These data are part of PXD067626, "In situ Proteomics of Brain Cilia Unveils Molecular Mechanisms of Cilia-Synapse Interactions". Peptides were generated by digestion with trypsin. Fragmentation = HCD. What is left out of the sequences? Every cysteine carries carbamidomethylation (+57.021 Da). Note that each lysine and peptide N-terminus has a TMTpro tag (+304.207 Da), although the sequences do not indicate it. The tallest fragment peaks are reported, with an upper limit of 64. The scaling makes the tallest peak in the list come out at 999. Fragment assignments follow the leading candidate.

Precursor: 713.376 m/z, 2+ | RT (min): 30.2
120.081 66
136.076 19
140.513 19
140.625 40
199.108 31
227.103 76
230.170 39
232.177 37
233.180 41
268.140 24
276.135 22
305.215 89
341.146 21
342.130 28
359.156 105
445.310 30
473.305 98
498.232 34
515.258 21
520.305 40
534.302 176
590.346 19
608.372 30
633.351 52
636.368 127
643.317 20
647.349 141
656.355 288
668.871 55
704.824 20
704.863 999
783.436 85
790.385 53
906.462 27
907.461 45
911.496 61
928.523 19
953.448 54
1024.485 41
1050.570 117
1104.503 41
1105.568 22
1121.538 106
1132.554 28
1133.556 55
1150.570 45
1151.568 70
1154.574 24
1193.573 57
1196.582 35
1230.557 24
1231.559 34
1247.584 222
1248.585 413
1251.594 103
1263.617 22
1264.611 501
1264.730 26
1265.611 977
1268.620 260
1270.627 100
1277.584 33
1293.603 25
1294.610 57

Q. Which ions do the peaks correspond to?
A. 120.081 immonium F, 136.076 immonium Y, 305.215 tag ion, 341.146 y3-H2O, 342.130 y3-NH3, 359.156 y3, 445.310 a2, 473.305 b2, 498.232 y4-NH3, 515.258 y4, 534.302 b6^2+, 608.372 a3, 636.368 b3, 643.317 y5, 647.349 b8^2+, 704.863 p-NH3^2+, 783.436 b4, 790.385 y6, 911.496 b5, 953.448 y7, 1024.485 y8, 1050.570 b6-NH3

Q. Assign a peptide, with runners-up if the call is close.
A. {"PAYFQRPEN": 0.99}

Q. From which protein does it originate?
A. Eukaryotic translation initiation factor 3 subunit A (Eif3a, P23116), residues 2 to 10.

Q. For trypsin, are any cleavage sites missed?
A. There are none.